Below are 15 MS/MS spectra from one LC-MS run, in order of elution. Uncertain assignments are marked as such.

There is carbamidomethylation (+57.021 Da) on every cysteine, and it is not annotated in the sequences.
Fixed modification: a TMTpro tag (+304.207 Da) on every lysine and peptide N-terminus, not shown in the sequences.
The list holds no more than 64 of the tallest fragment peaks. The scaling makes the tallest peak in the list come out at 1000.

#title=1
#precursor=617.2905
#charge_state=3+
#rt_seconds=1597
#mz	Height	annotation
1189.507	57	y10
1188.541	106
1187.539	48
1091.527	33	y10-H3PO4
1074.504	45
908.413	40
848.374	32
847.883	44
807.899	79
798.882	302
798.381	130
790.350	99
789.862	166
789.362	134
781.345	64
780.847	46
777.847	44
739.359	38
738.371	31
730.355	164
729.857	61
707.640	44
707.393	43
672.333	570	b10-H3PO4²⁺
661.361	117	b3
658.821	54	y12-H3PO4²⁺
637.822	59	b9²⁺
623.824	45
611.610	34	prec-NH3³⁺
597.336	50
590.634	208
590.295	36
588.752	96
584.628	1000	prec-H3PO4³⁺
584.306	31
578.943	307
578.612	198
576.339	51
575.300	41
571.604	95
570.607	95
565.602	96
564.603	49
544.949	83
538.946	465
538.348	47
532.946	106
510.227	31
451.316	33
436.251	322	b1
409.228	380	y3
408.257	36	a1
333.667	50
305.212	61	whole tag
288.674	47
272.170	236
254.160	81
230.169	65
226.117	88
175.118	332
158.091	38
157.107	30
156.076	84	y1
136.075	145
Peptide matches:
#1 MPQPSSGRES[Phospho]PRH [very likely]
Elemental formula: C67[13C]7H122N23[15N]2O26PS
Cleavages seen: 5 of 12
Residues the ladder does not order: P2-Q3, P4-E9, P11-R12

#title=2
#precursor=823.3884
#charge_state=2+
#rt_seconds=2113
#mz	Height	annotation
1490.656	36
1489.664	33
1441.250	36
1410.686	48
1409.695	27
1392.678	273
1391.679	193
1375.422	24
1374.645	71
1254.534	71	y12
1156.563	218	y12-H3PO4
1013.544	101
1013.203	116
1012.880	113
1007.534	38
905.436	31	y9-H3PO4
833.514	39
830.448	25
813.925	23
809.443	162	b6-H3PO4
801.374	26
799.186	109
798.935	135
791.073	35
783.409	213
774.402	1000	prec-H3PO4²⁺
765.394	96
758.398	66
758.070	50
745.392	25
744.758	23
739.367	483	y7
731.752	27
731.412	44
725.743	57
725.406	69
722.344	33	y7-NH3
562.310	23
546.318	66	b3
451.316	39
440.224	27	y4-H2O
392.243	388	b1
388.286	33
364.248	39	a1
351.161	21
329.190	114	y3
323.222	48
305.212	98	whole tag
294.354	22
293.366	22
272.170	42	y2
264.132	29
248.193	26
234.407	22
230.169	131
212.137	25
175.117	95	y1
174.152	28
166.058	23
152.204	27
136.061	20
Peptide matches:
#1 SPGPPS[Phospho]PPSEGPR [near certain]
Elemental formula: C62[13C]7H110N17[15N]2O25P
Cleavages seen: 6 of 12
Source protein: Espin-like protein (ESPNL, Q6ZVH7)
Residues the ladder does not order: P2-G3, P4-S6, P7-E10

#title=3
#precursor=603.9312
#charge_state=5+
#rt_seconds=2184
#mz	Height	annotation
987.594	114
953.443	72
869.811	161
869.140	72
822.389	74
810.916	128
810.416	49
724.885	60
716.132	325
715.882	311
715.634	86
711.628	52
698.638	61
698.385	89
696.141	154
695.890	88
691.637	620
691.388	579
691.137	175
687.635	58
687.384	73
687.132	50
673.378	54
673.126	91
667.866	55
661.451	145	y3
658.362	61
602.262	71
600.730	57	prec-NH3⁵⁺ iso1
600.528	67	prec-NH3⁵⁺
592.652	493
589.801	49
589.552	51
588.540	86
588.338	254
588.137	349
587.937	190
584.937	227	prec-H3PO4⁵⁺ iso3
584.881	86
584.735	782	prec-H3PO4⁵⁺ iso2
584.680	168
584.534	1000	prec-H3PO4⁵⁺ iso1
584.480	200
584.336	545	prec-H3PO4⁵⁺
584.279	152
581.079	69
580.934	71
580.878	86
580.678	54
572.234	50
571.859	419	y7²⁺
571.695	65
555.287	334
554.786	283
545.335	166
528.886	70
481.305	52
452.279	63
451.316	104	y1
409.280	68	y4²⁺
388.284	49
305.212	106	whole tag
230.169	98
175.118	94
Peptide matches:
#1 RPNKQEESES[Phospho]PVERPLK [likely]
#2 RPNKQEES[Phospho]ESPVERPLK [long shot]
The peaks do not settle the modification site.
Source protein: SRSF protein kinase 1 (SRPK1, Q96SB4)

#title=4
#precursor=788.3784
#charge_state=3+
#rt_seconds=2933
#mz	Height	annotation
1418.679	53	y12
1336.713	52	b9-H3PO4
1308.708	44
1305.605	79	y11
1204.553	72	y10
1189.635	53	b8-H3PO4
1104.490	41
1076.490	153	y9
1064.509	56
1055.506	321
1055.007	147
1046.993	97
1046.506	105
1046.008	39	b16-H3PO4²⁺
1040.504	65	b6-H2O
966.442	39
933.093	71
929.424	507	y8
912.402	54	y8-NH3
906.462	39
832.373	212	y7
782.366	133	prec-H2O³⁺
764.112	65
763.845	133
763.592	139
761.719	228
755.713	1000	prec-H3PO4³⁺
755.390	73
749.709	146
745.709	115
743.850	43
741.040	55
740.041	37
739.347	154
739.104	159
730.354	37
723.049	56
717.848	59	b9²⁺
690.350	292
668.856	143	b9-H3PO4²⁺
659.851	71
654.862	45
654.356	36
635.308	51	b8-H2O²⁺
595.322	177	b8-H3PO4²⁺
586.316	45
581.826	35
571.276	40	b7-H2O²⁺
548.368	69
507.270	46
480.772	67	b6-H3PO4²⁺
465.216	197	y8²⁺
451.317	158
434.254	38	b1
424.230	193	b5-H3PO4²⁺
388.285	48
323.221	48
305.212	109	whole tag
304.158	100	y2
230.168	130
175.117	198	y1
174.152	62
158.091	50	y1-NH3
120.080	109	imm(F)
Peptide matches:
#1 ERTSS[Phospho]LTQFPPSQSEER [toss-up]
#2 ERTS[Phospho]SLTQFPPSQSEER [long shot]
#3 ERT[Phospho]SSLTQFPPSQSEER [long shot]
The peaks do not settle the modification site.
Source protein: Ran-binding protein 3 (RANBP3, Q9H6Z4)

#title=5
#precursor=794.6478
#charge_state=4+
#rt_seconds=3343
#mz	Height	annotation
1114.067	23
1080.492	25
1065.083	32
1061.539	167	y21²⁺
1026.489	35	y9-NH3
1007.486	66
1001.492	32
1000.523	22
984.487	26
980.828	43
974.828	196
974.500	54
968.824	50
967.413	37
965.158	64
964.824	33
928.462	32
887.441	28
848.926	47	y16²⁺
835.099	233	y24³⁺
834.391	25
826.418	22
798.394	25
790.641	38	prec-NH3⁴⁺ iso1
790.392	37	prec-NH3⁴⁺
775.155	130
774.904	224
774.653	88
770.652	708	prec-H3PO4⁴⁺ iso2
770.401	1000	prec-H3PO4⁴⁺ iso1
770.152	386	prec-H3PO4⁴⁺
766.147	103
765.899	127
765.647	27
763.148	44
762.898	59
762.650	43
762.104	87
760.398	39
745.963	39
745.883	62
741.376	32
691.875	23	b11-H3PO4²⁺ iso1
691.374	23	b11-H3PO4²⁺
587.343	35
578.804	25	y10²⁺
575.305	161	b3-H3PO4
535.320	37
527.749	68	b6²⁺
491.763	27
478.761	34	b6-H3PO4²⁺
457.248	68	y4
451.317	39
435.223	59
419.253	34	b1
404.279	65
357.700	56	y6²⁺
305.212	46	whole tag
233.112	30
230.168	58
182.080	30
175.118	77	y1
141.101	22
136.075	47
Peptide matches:
#1 NSS[Phospho]PQRPAVSAPVGASEIAEETRPGQR [likely]
#2 NS[Phospho]SPQRPAVSAPVGASEIAEETRPGQR [long shot]
The peaks do not settle the modification site.
Source protein: Zinc finger protein 853 (ZNF853, P0CG23)

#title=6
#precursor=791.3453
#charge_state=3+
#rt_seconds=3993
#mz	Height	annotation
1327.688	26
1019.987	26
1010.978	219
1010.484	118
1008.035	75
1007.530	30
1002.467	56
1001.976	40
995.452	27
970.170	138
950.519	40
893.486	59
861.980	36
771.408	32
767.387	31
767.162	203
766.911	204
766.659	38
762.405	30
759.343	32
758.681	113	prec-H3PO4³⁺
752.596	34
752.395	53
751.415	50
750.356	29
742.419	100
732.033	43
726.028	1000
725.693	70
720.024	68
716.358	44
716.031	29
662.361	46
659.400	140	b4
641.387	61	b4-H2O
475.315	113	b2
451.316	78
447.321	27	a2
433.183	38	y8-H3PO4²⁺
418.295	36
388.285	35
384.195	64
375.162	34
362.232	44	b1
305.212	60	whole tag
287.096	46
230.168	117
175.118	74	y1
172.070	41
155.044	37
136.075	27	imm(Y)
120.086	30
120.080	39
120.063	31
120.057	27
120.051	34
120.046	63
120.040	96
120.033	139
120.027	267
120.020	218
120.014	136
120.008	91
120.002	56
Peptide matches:
#1 GLPSPYNMSSAPGS[Phospho]RS[Phospho]GSR [long shot]
#2 GLPSPYNMSSAPGSRS[Phospho]GS[Phospho]R [long shot]
#3 GLPSPYNMSSAPGS[Phospho]RSGS[Phospho]R [long shot]
The peaks do not settle the modification site.

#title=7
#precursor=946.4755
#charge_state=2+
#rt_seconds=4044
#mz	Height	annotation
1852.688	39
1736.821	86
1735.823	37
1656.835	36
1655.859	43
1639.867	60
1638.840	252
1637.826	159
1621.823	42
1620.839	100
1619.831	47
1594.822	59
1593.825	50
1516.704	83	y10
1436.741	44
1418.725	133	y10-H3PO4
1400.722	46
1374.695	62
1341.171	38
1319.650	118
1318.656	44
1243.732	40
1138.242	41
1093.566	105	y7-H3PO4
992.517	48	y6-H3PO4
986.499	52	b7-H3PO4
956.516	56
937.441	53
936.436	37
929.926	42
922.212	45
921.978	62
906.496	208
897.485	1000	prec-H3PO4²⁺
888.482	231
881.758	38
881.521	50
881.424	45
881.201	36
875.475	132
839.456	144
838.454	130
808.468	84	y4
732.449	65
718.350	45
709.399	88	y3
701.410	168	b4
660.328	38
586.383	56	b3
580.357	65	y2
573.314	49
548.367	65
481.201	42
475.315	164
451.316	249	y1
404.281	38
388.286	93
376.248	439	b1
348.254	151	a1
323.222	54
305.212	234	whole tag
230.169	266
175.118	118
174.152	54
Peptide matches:
#1 APIDTS[Phospho]DVEEK [very likely]
#2 APIDT[Phospho]SDVEEK [long shot]
The peaks do not settle the modification site.
Elemental formula: C66[13C]14H133N14[15N]4O31P
Cleavages seen: 7 of 10
Residues the ladder does not order: P2-I3, T5-D7

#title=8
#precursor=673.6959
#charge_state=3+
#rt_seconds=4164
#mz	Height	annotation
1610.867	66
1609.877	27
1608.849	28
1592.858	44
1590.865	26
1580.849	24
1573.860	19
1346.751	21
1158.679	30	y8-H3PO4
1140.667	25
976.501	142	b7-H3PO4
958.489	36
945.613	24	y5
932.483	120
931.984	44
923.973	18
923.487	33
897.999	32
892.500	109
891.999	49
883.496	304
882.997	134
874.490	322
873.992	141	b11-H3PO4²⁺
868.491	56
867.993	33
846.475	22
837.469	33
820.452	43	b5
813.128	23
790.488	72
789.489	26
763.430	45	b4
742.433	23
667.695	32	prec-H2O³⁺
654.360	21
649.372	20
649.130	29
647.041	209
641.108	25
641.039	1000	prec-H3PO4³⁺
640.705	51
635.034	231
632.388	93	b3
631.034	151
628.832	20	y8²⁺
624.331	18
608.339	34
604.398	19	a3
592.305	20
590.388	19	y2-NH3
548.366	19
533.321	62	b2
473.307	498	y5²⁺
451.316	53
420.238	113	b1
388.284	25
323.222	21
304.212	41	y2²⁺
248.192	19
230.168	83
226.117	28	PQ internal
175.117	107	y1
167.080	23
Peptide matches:
#1 DLVMGSS[Phospho]PQLKR [very likely]
#2 DLVMGS[Phospho]SPQLKR [long shot]
The peaks do not settle the modification site.
Elemental formula: C72[13C]14H150N19[15N]4O27PS
Cleavages seen: 8 of 11
Source protein: Ankyrin repeat domain-containing protein SOWAHC (SOWAHC, Q53LP3)
Residues the ladder does not order: S6-S7, P8-L10

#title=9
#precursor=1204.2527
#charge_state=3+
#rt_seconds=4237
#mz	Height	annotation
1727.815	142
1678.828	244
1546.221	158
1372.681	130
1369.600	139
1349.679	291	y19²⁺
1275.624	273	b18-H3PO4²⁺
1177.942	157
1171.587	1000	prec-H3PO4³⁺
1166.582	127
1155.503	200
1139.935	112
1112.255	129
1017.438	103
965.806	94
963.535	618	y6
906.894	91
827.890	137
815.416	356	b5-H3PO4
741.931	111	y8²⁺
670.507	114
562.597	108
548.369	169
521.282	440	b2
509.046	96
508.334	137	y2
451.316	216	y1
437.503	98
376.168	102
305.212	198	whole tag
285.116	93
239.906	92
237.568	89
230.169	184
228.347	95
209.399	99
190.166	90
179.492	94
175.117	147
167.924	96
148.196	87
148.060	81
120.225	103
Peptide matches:
#1 SEPQS[Phospho]PTEELSEAETESKPQTEGK [very likely]
Elemental formula: C131[13C]21H248N31[15N]6O60P
Cleavages seen: 6 of 23
Source protein: Sorting nexin-19 (SNX19, Q92543)
Residues the ladder does not order: S1-E2, P3-S5, P6-E16, S17-K18, P19-E22

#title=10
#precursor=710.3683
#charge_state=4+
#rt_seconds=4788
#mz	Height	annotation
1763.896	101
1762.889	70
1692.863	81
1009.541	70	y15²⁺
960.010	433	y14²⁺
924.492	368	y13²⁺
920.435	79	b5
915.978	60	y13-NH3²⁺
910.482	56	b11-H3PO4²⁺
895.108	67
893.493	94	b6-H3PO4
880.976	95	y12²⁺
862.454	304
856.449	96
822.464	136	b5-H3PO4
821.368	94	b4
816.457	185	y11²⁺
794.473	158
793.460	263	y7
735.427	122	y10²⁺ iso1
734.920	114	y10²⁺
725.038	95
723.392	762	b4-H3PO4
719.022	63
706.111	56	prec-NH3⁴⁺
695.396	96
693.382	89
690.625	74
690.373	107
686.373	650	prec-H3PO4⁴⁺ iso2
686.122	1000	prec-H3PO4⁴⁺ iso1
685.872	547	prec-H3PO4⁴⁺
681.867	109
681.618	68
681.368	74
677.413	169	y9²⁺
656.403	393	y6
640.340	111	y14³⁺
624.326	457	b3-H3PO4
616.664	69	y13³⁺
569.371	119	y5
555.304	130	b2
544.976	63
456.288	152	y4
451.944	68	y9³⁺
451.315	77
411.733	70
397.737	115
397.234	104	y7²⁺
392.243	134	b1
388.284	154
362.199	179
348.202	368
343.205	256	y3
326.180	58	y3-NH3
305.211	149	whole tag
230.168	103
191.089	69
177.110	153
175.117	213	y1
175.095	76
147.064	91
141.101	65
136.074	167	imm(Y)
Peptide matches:
#1 SYS[Phospho]VVASEYDKQHSILPAR [near certain]
Elemental formula: C111[13C]14H199N28[15N]4O40P
Cleavages seen: 15 of 18
Residues the ladder does not order: S3-V4, K11-Q12, P17-A18

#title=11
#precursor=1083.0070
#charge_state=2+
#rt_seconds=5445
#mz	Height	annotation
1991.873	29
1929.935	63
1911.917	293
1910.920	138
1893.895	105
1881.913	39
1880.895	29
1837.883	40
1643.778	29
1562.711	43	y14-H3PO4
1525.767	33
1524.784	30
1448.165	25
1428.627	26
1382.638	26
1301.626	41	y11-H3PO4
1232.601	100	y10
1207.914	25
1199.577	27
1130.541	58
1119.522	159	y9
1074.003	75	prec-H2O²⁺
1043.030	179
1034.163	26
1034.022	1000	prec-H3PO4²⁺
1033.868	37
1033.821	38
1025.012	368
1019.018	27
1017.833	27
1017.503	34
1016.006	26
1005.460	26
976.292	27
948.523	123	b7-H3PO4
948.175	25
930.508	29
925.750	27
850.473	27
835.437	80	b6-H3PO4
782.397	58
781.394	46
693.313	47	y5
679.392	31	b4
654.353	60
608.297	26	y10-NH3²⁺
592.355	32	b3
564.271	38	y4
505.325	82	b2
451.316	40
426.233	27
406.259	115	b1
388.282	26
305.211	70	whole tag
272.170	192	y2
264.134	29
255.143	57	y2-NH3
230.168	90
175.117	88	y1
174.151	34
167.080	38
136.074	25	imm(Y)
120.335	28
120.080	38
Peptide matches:
#1 TVSSSS[Phospho]LPSLEEYEPR [very likely]
#2 TVSSS[Phospho]SLPSLEEYEPR [long shot]
The peaks do not settle the modification site.
Elemental formula: C84[13C]7H147N20[15N]2O36P
Cleavages seen: 10 of 15
Residues the ladder does not order: S5-S6, P8-E11, Y13-E14

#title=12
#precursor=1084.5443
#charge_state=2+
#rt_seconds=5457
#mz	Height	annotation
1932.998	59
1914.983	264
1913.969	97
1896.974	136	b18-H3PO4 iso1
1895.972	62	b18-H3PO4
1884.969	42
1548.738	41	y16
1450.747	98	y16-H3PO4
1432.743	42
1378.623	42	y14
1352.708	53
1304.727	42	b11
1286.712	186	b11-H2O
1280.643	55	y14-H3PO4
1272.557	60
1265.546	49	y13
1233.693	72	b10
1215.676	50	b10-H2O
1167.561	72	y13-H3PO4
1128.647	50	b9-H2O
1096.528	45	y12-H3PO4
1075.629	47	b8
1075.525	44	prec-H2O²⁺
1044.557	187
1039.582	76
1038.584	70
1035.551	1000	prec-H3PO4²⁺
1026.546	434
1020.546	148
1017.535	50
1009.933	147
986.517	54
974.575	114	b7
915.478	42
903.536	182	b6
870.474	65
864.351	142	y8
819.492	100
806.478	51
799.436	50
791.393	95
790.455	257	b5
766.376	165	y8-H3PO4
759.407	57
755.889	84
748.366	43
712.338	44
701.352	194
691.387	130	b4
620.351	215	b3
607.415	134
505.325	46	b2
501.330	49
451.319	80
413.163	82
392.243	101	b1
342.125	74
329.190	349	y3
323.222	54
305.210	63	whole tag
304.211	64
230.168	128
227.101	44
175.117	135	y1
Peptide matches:
#1 SIDAVIATASAPPSSS[Phospho]PGR [likely]
#2 SIDAVIATASAPPS[Phospho]SSPGR [long shot]
#3 SIDAVIATASAPPSS[Phospho]SPGR [long shot]
The peaks do not settle the modification site.
Source protein: Histone-lysine N-methyltransferase ASH1L (ASH1L, Q9NR48)

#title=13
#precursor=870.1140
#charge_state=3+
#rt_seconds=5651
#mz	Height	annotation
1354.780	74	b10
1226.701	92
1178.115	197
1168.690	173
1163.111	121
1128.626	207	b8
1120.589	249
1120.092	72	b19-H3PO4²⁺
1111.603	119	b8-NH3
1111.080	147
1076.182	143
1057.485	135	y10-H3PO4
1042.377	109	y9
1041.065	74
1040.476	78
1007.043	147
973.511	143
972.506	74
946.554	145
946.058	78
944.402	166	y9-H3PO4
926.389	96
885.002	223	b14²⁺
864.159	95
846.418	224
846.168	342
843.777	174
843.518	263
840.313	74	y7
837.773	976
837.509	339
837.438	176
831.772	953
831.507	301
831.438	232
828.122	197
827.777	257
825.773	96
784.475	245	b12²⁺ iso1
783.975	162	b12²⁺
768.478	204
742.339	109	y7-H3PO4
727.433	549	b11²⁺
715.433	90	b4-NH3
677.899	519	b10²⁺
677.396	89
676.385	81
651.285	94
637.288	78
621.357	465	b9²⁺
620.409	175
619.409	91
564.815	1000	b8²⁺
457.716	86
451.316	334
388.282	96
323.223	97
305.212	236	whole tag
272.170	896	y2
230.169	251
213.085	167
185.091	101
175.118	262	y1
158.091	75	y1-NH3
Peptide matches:
#1 GRLTPSPDIIVLSDNEASS[Phospho]PR [likely]
#2 GRLTPSPDIIVLSDNEAS[Phospho]SPR [long shot]
The peaks do not settle the modification site.

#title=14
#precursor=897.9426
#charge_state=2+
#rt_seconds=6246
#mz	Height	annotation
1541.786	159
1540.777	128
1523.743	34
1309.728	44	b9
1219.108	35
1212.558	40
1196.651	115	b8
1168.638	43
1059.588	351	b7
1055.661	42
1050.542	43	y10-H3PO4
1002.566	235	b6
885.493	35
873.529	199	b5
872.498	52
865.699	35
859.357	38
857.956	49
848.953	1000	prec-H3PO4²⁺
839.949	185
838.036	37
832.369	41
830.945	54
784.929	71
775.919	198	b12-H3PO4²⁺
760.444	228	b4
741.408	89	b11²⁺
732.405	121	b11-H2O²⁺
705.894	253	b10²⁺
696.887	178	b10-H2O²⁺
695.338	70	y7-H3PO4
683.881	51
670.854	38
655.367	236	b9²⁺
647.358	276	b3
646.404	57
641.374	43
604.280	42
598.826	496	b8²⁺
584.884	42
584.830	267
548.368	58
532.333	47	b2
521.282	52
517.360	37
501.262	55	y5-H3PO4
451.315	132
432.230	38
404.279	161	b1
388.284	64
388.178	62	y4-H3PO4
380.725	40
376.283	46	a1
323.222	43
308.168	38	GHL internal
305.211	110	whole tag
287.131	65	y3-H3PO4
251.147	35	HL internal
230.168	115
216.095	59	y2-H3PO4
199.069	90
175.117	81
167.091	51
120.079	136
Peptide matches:
#1 VQDLIEGHLTAS[Phospho]Q [very likely]
Elemental formula: C68[13C]7H125N18[15N]2O28P
Cleavages seen: 11 of 12
Source protein: Gem-associated protein 6 (GEMIN6, Q8WXD5)
Residues the ladder does not order: S12-Q13

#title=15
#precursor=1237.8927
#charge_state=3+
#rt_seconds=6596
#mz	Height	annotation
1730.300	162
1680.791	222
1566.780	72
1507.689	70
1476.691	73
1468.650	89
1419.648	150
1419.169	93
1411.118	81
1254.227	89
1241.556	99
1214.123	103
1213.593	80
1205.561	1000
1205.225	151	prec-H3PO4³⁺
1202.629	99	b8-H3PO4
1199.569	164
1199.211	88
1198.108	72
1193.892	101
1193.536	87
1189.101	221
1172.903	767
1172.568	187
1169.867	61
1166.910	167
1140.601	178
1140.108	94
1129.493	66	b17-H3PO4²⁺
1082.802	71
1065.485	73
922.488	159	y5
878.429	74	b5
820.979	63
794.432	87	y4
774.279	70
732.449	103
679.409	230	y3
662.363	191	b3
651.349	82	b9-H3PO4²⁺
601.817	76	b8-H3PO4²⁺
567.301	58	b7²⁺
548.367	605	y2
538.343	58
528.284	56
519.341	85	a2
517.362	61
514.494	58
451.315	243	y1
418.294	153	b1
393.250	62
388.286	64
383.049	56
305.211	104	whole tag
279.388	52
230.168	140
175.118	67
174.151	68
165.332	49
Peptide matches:
#1 LEDSEVRS[Phospho]VASNQS[Phospho]EMEFSSLQDMPK [long shot]
#2 LEDSEVRS[Phospho]VAS[Phospho]NQSEMEFSSLQDMPK [long shot]
#3 LEDSEVRS[Phospho]VASNQSEMEFS[Phospho]SLQDMPK [long shot]
#4 LEDSEVRS[Phospho]VASNQSEMEFSS[Phospho]LQDMPK [long shot]
The peaks do not settle the modification site.
Source protein: Cell cycle and apoptosis regulator protein 2 (CCAR2, Q8N163)

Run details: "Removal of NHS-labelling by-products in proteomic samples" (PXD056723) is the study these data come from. Organisms in this study: Homo sapiens and Bos taurus. The study develops a post-labelling treatment to reverse over-labelling of serine, threonine and tyrosine residues by NHS-ester isobaric (TMT) reagents, aiming to improve identification and quantitation. A BSA/casein digest was treated with methanol, ammonium hydroxide, hydroxylamine or methylamine, and TMTpro-labelled Expi293 human cell peptides were quenched with Tris, hydroxylamine or methylamine, then pooled and phospho-enriched to test compatibility with phosphopeptides. Tryptic digests labelled with TMTpro, quenched/treated with Tris, hydroxylamine or methylamine (or methanol, ammonium hydroxide for protein mix, 3 h); channels pooled and phosphopeptides enriched with magnetic Zr IMAC beads; LC-MS/MS on Orbitrap Ascend. Recorded for this sample: strain: Expi293; material: cell line tryptic peptides; treatment: pooled quench conditions; extract: phosphopeptide enriched (Zr IMAC); pooled channels: Tris, hydroxylamine, methylamine quench. Enzyme used for proteolysis: trypsin. Instrument and fragmentation method: Orbitrap Ascend, HCD.